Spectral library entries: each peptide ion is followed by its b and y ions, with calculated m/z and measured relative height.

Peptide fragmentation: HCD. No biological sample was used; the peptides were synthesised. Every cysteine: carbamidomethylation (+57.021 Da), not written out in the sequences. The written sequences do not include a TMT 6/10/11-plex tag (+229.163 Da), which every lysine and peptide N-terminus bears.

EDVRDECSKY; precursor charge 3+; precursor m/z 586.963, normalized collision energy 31
1) 643.3240, 1.00 y8^2
2) 474.2397, 0.47 b2
3) 786.4017, 0.07 y4
4) 626.3711, 0.06 y3
5) 487.2430, 0.05 b6^2
6) 422.7217, 0.04 b5^2
7) 915.4443, 0.04 y5
8) 539.3391, 0.03 y2
9) 573.3082, 0.03 b3
10) 1030.4713, 0.03 y6
11) 182.0812, 0.02 y1
12) 359.2128, 0.02 b1
13) 593.7899, 0.01 y7^2
14) 700.8375, 0.01 y9^2

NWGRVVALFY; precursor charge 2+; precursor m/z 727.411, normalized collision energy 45
1) 344.2131, 1.00 b1
2) 924.5302, 0.75 y8
3) 471.2796, 0.70 b6^2
4) 530.2924, 0.57 b2
5) 587.3139, 0.55 b3
6) 506.7981, 0.53 b7^2
7) 329.1496, 0.45 y2
8) 182.0812, 0.42 y1
9) 421.7454, 0.42 b5^2
10) 941.5519, 0.30 b6
11) 743.4150, 0.17 b4
12) 1012.5890, 0.17 b7
13) 563.3401, 0.10 b8^2
14) 842.4835, 0.10 b5

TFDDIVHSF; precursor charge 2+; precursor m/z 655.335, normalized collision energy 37
1) 708.3402, 1.00 b4
2) 821.4243, 0.64 b5
3) 920.4927, 0.47 b6
4) 593.3132, 0.11 b3
5) 390.1772, 0.10 y3
6) 331.2179, 0.03 b1
7) 529.2794, 0.03 b7^2
8) 166.0863, 0.02 y1
9) 253.1183, 0.02 y2
10) 478.2863, 0.02 b2
11) 572.7955, 0.02 b8^2

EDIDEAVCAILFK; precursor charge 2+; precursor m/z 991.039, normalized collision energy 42
1) 474.2397, 1.00 b2
2) 702.3508, 0.58 b4
3) 376.2757, 0.51 y1
4) 831.3934, 0.39 b5
5) 902.4305, 0.39 b6
6) 523.3442, 0.38 y2
7) 359.2128, 0.28 b1
8) 636.4282, 0.26 y3
9) 1001.4989, 0.18 b7
10) 587.3238, 0.15 b3
11) 1161.5295, 0.11 b8
12) 1232.5667, 0.09 b9
13) 749.5123, 0.07 y4
14) 980.5800, 0.06 y6
15) 820.5494, 0.04 y5
16) 1345.6508, 0.03 b10
17) 1079.6484, 0.02 y7
18) 1150.6855, 0.01 y8

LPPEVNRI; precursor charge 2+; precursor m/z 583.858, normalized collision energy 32
1) 343.2543, 1.00 b1
2) 824.4625, 0.83 y7
3) 412.7349, 0.19 y7^2
4) 666.4024, 0.13 b4
5) 518.3110, 0.12 b7^2
6) 501.3144, 0.09 y4
7) 727.4097, 0.06 y6
8) 765.4708, 0.05 b5
9) 364.2085, 0.04 y6^2
10) 440.3070, 0.03 b2
11) 630.3569, 0.02 y5
12) 879.5137, 0.02 b6
13) 288.2030, 0.01 y2
14) 402.2459, 0.01 y3

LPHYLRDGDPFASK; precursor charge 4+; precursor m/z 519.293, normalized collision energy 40
1) 648.8485, 1.00 b9^2
2) 463.3078, 0.80 y2
3) 534.3448, 0.61 y3
4) 343.2543, 0.57 b1
5) 432.9015, 0.40 b9^3
6) 376.2757, 0.39 y1
7) 289.1866, 0.16 b3^2
8) 697.3749, 0.13 b10^2
9) 440.3070, 0.12 b2
10) 577.3660, 0.12 b3
11) 370.7183, 0.06 b4^2
12) 562.8243, 0.06 b7^2
13) 681.4133, 0.06 y4
14) 778.4661, 0.06 y5
15) 591.3351, 0.04 b8^2
16) 505.3109, 0.03 b6^2
17) 770.9091, 0.03 b11^2
18) 232.1575, 0.02 y2^2
19) 375.5520, 0.02 b7^3
20) 465.2524, 0.02 b10^3
21) 740.4293, 0.02 b4
22) 394.5591, 0.01 b8^3
23) 749.3986, 0.01 y11^2
24) 853.5134, 0.01 b5

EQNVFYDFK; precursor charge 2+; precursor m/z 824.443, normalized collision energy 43
1) 601.3143, 1.00 b3
2) 523.3442, 0.86 y2
3) 359.2128, 0.74 b1
4) 487.2714, 0.52 b2
5) 700.3827, 0.42 b4
6) 376.2757, 0.36 y1
7) 847.4511, 0.23 b5
8) 801.4344, 0.16 y4
9) 948.5028, 0.16 y5
10) 1125.5414, 0.16 b7
11) 638.3711, 0.15 y3
12) 1010.5145, 0.06 b6
13) 1047.5713, 0.05 y6
14) 1161.6141, 0.03 y7